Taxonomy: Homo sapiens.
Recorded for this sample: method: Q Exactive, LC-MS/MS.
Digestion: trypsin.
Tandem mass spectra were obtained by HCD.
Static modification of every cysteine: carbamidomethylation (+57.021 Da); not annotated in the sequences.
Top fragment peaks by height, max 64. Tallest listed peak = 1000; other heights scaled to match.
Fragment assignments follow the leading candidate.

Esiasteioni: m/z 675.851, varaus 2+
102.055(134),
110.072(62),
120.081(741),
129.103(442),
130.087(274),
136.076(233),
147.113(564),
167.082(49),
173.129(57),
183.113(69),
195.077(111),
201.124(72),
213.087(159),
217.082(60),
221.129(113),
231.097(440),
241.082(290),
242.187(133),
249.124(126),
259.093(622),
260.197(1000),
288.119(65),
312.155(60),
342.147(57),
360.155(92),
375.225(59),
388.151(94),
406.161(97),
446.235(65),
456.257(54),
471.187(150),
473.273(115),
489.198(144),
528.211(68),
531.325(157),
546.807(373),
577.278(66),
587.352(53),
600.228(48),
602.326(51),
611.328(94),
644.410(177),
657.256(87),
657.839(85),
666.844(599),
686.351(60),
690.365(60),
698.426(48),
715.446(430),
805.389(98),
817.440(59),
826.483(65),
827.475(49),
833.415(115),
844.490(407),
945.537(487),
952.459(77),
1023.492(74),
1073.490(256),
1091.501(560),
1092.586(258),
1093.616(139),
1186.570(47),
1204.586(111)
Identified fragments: a_1+ 102.055, immonium F 120.081, y_1-H2O+ 129.103, y_1-NH3+ 130.087, y_1+ 147.113, FT-CO internal 221.129, a_2+ 231.097, b_2-H2O+ 241.082, y_2-H2O+ 242.187, FT internal 249.124, b_2+ 259.093, y_2+ 260.197, y_3+ 375.225, b_3-H2O+ 388.151, b_3+ 406.161, ALRD internal 456.257, y_8++ 473.273, b_4-H2O+ 489.198, y_4+ 531.325, y_9++ 546.807, y_10-H2O++ 602.326, y_10++ 611.328, y_5+ 644.410, prec-H2O++ 666.844, y_6-NH3+ 698.426, y_6+ 715.446, y_7-H2O+ 826.483, y_7+ 844.490, y_8+ 945.537, b_9-H2O+ 1073.490, b_9+ 1091.501, b_10-H2O+ 1186.570, b_10+ 1204.586
Plausible peptides: {"EEFTEALRDLK": "99%"}
Modified residues: none | Theoretical neutral mass: 1349.6827 Da | Matched intensity: 77% | Cleavages seen: 10 of 10 | From protein: Tripeptidyl-peptidase 2 (TPP2, P29144) | Measured neutral mass: 1349.687 Da